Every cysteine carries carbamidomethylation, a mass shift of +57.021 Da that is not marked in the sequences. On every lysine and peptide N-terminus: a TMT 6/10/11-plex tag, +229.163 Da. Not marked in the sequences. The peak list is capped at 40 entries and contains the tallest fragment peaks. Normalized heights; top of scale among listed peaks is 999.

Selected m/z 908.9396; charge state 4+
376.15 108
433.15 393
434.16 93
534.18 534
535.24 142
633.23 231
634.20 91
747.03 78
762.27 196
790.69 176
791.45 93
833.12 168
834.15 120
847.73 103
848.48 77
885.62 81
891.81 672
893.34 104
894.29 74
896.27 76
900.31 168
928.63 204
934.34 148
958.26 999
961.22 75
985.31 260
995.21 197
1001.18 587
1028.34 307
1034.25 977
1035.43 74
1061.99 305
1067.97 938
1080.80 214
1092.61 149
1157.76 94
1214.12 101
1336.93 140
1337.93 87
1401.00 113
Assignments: 376.15 -> y1+ | 433.15 -> y2+ | 434.16 -> y2+ isotope | 534.18 -> y3+ | 535.24 -> y3+ isotope | 633.23 -> y4+ | 634.20 -> y4+ isotope | 762.27 -> y5+ | 790.69 -> b12++ | 891.81 -> b14++ | 961.22 -> y7+ | 985.31 -> b16++ | 1028.34 -> b17++ | 1092.61 -> b18++ | 1214.12 -> b20++ | 1336.93 -> b22++ | 1401.00 -> b23++
Best match: CTAGEILSHPWVSDDASQENNMQAEVTGK (confidence 0.99)
Protein match: Serine/threonine-protein kinase DCLK2 (Dclk2, Q6PGN3)
Residues: 639-667
Taxon: Mus musculus
Measured neutral mass: 3631.729 Da

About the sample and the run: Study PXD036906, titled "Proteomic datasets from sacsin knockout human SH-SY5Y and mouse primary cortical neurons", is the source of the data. Sample from Mus musculus. The proteins had been digested by trypsin. Method used for fragmentation: CID. Low-resolution MS/MS; allow 0.5 m/z on fragment masses.